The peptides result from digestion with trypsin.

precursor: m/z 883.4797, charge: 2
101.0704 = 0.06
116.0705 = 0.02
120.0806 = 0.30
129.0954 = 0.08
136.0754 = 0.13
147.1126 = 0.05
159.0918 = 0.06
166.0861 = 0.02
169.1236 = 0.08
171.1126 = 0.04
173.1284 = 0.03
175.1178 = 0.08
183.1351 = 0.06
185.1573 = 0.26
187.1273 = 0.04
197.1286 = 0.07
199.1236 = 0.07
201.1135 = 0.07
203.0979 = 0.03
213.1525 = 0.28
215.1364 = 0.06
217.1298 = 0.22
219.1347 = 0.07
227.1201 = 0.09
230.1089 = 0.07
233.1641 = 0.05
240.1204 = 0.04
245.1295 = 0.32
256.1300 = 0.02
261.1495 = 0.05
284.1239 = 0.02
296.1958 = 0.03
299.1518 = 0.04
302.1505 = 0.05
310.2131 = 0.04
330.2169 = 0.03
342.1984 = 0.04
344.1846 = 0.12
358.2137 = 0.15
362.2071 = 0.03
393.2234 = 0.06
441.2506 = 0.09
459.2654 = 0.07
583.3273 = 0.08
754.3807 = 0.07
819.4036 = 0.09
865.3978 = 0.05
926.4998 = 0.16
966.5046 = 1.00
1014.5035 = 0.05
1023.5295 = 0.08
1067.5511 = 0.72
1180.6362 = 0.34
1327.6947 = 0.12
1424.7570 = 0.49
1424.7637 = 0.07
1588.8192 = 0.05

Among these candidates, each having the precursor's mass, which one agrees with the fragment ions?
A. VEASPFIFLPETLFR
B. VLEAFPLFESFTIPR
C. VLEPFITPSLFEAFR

Candidate C: VLEPFITPSLFEAFR.

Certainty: 99%
Marked peaks:
120.08	Imm-F
175.12	y1
197.13	internal IT-H2O
215.14	internal IT
245.13	internal PF
342.20	b3
358.21	internal PFI
362.21	internal FIT
393.22	y3
966.50	y8
1067.55	y9
1180.64	y10
1327.69	y11
1424.76	y12